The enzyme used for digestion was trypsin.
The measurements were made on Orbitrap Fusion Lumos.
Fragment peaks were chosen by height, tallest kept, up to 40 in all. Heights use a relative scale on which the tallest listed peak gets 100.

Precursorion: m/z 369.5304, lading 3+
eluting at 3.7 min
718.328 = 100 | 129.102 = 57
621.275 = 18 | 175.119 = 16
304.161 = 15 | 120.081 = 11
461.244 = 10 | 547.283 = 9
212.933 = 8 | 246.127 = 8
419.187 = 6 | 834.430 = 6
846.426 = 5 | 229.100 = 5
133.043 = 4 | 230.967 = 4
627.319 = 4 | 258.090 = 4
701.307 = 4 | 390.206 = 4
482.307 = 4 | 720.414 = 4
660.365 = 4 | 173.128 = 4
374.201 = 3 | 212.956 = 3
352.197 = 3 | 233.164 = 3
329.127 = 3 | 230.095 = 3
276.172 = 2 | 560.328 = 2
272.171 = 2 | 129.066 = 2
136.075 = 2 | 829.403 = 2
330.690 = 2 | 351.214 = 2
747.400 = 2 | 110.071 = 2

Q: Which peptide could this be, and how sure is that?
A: LFKPC[Carbamidomethyl]ASQR
Estimated confidence: firm, 99%

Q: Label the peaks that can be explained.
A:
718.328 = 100 [y6+] | 129.102 = 57 [?]
621.275 = 18 [y5+] | 175.119 = 16 [y1+]
304.161 = 15 [?] | 120.081 = 11 [Imm-F]
461.244 = 10 [y4+] | 547.283 = 9 [?]
212.933 = 8 [?] | 246.127 = 8 [?]
419.187 = 6 [?] | 834.430 = 6 [?]
846.426 = 5 [y7+] | 229.100 = 5 [?]
133.043 = 4 [Imm-C(cam)] | 230.967 = 4 [?]
627.319 = 4 [?] | 258.090 = 4 [internal-PC[Carbamidomethyl]]
701.307 = 4 [y6-NH3+] | 390.206 = 4 [y3+]
482.307 = 4 [?] | 720.414 = 4 [?]
660.365 = 4 [?] | 173.128 = 4 [?]
374.201 = 3 [?] | 212.956 = 3 [?]
352.197 = 3 [?] | 233.164 = 3 [a2+]
329.127 = 3 [internal-PC[Carbamidomethyl]A] | 230.095 = 3 [internal-PC[Carbamidomethyl]-CO]
276.172 = 2 [?] | 560.328 = 2 [?]
272.171 = 2 [?] | 129.066 = 2 [?]
136.075 = 2 [?] | 829.403 = 2 [y7-NH3+]
330.690 = 2 [?] | 351.214 = 2 [?]
747.400 = 2 [?] | 110.071 = 2 [?]

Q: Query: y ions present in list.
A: y1, y3, y4, y5, y6 and y7.

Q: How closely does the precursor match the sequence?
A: The calculated value is m/z 369.5307, and the resulting error is -0.8 ppm.